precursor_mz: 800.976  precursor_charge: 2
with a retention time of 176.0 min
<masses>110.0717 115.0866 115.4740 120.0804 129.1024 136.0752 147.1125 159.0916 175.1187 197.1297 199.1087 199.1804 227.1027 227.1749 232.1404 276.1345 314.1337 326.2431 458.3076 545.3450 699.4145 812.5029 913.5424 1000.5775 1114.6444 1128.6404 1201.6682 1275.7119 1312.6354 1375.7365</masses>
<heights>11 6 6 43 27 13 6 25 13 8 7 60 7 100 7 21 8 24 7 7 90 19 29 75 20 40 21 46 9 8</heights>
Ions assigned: -
Peptide matches: no peptide assigned

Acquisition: The protein sample was treated with trypsin for digestion. Spectra from Q Exactive.